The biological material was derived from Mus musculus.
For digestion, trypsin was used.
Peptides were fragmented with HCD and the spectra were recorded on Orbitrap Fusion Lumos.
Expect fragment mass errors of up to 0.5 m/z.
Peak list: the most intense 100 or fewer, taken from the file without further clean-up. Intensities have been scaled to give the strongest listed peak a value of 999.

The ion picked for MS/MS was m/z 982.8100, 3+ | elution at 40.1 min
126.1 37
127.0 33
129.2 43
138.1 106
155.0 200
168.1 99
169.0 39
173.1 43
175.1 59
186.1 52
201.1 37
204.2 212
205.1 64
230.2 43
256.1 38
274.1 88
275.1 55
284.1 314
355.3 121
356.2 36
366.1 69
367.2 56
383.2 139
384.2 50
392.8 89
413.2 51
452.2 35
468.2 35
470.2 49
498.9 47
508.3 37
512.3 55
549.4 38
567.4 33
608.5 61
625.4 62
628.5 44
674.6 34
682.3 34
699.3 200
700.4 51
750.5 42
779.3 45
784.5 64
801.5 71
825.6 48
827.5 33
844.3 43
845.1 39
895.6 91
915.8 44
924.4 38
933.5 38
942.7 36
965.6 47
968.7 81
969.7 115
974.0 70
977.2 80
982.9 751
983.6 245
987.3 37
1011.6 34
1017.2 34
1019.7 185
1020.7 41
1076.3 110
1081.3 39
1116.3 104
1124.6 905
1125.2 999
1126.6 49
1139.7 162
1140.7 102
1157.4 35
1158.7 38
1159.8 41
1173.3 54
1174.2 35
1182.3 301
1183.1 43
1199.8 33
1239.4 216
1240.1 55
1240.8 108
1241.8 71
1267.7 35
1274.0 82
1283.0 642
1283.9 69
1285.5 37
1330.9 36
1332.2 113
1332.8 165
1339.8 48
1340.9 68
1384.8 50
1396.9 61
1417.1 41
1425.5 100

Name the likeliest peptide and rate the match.
PGEVSNDPITFNTNLMGYPDRPGWLR [99%]

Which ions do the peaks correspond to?
y1: 175.1
y5: 628.5
y6: 784.5
y6 2+: 392.8
y15 2+: 895.6
y17 2+: 1019.7
y18 2+: 1076.3
y19 2+: 1124.6
y20 2+: 1182.3
y21 2+: 1239.4
y22 2+: 1283.0
y23 2+: 1332.2
y24 2+: 1396.9
y25 2+: 1425.5
b2: 155.0
b3: 284.1
b4: 383.2
b5: 470.2
b7: 699.3
b5-H2O: 452.2
b11-H2O: 1139.7
a3: 256.1
a4: 355.3
prec-H2O 3+: 977.2
b4 isotope: 384.2
b7 isotope: 700.4
b11-H2O isotope: 1140.7